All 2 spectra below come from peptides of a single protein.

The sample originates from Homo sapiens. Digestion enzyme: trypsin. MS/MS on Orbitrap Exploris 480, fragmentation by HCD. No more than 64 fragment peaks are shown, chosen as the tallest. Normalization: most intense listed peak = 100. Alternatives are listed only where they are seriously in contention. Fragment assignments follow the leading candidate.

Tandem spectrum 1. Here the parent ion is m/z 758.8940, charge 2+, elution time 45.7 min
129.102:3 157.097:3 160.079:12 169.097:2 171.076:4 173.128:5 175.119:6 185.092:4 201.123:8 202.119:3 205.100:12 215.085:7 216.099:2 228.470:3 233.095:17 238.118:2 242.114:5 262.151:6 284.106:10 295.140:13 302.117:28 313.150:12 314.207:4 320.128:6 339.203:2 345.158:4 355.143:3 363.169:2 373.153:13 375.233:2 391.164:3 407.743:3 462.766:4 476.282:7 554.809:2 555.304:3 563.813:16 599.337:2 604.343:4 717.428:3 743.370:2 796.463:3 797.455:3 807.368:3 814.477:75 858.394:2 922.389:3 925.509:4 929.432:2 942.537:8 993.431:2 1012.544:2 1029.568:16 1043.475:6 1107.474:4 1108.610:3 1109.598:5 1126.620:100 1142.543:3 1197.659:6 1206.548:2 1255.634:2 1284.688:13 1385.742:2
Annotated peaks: {"y1 +R": 175.119, "y2 +S": 262.151, "y3 +I": 375.233, "y4 +T": 476.282, "y5 +Q": 604.343, "y6 +L": 717.428, "y7 +P": 814.477, "y7^2": 407.743, "y8 +Q": 942.537, "y9 +S": 1029.568, "y10 +P": 1126.620, "y10^2": 563.813, "y11 +A": 1197.659, "y11^2": 599.337, "y12 +S": 1284.688, "y13 +T": 1385.742, "b2 +MT": 233.095, "b3 +S": 320.128, "b4 +A": 391.164, "b11": 1142.543, "b12 +I": 1255.634, "y7-H2O": 796.463, "y7-NH3": 797.455, "y8-NH3": 925.509, "y8-H2O^2": 462.766, "y9-NH3": 1012.544, "y10-H2O": 1108.610, "y10-NH3": 1109.598, "y10-H2O^2": 554.809, "y10-NH3^2": 555.304, "b2-H2O": 215.085, "b3-H2O": 302.117, "b4-H2O": 373.153, "a2": 205.100, "a4": 363.169, "internal-PS-CO": 157.097, "internal-AP": 169.097, "internal-IS-CO": 173.128, "internal-PS": 185.092, "internal-IS": 201.123, "internal-SQ": 216.099, "internal-PSQ-H2O": 295.140, "internal-PSQ": 313.150, "internal-QPL": 339.203}
Candidates: {"MTSAPSQPLQTISR": "almost certain, 99%"}

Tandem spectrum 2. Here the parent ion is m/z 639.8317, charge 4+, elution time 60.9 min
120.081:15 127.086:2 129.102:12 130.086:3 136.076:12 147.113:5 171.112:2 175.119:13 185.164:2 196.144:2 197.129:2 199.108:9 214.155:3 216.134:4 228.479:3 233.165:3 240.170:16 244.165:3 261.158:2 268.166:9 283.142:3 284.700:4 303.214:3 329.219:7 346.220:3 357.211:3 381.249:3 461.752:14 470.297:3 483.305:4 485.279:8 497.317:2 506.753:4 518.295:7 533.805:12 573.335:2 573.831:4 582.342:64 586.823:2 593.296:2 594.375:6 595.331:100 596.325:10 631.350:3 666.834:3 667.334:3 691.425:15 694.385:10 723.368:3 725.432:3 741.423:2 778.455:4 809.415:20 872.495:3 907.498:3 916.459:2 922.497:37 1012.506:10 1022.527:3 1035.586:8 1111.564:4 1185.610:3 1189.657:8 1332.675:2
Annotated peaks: {"y1 +K": 147.113, "y2 +P": 244.165, "y4 +PR": 497.317, "y5 +P": 594.375, "y6 +P": 691.425, "y6^2": 346.220, "y7 +S": 778.455, "y8 +E": 907.498, "y9 +D": 1022.527, "y10 +Y": 1185.610, "y10^2": 593.296, "y11 +F": 1332.675, "y11^2": 666.834, "y12^2 +L": 723.368, "y16^2": 916.459, "b2 +LG": 171.112, "b5 +RGV": 483.305, "b7 +LE": 725.432, "b10 +GDD": 1012.506, "b10^2": 506.753, "b11 +V": 1111.564, "y1-H2O": 129.102, "y1-NH3": 130.086, "Imm-F": 120.081, "Imm-Y": 136.076, "y11^2 13C": 667.334}
Candidates: {"LGRGVLEGDDVLFYDESPPPRPK": "almost certain, 99%"}

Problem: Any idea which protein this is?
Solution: Protein MCM10 homolog (MCM10, Q7L590).

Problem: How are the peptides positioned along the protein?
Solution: MTSAPSQPLQTISR (207-220), LGRGVLEGDDVLFYDESPPPRPK (628-650).

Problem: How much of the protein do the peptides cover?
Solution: 37/875 residues (4%).